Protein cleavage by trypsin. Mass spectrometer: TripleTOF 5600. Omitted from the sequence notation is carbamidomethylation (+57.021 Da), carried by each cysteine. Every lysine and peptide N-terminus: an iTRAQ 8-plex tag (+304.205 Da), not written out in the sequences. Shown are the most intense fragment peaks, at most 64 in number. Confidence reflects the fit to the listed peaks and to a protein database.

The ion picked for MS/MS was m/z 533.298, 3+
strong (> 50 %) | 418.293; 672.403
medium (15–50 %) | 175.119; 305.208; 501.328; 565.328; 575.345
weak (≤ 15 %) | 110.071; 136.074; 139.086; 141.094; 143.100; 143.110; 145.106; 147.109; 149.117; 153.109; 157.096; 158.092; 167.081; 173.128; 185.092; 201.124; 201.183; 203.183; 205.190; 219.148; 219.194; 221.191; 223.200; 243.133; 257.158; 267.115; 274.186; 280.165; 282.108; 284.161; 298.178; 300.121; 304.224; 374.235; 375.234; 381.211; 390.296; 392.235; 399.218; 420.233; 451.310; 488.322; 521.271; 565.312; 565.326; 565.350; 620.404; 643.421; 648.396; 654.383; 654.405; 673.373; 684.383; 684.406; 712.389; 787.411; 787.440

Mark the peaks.
mz,ion
175.12,y1
274.19,y2
375.23,y3
488.32,y4
575.35,y5
672.40,y6
787.44,y7
418.29,b1
565.33,b2
712.39,b3
158.09,y1-NH3
257.16,y2-NH3
654.38,y6-H2O
501.33,b2-CH4SO
648.40,b3-CH4SO
390.30,a1
684.41,a3
157.10,internal PS-CO
167.08,internal PS-H2O
173.13,internal SL-CO
185.09,internal PS
201.12,internal SL

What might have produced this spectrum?
IM(ox)FVDPSLTVR (99%)

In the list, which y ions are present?
y1, y2, y3, y4, y5, y6 and y7.

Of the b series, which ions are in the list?
b1, b2 and b3.

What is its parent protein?
Anterior gradient 2, protein disulphide isomerase family member (AGR2, A0ABI7W0Z2), residues 128 to 138.

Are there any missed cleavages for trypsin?
Zero.